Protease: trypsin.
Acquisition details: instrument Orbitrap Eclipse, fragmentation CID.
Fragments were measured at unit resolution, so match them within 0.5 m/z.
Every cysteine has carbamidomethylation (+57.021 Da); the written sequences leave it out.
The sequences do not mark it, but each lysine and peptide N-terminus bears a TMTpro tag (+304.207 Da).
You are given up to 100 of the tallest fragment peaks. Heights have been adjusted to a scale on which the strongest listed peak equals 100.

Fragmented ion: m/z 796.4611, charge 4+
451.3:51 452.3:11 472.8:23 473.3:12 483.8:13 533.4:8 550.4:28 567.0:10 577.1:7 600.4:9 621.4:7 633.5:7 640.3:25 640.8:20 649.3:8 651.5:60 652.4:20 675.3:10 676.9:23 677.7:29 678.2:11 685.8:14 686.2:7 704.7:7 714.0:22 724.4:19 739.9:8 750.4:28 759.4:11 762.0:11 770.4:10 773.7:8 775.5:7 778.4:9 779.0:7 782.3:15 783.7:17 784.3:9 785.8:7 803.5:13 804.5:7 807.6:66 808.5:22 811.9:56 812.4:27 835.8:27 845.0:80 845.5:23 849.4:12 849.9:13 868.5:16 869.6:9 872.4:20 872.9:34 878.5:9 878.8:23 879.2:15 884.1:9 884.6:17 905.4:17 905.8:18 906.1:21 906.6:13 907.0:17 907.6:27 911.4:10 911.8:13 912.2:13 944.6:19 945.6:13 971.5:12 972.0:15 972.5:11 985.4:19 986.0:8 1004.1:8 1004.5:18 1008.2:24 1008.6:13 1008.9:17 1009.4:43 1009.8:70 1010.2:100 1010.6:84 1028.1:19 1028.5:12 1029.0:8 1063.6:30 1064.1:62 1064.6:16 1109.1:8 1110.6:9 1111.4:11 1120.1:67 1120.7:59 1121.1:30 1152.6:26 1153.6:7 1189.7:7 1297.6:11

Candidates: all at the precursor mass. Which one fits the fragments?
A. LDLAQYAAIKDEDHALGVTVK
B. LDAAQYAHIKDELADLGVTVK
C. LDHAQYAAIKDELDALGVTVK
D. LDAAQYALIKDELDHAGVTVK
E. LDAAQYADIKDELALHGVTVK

LDAAQYADIKDELALHGVTVK, listed as E. Per candidate, the matched b and y ions number 17 for A, 15 for B, 13 for C, 18 for D and 28 for E.

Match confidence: high
Fragment annotation:
mz,ion
451.3,y(1)
452.3,y(1) iso1
550.4,y(2)
621.4,y(9)^2
633.5,y(3)-H2O
651.5,y(3)
652.4,y(3) iso1
675.3,b(4)
686.2,y(10)^2
750.4,y(4)
775.5,a(5)
803.5,b(5)
804.5,b(5) iso1
807.6,y(5)
808.5,y(5) iso1
811.9,b(17)^3
845.0,b(18)^3
849.4,b(10)^2
944.6,y(6)
945.6,y(6) iso1
971.5,b(12)^2
1028.1,b(13)^2
1064.1,b(14)^2
1109.1,y(15)^2
1120.1,b(15)^2
1152.6,b(8)
1153.6,b(8) iso1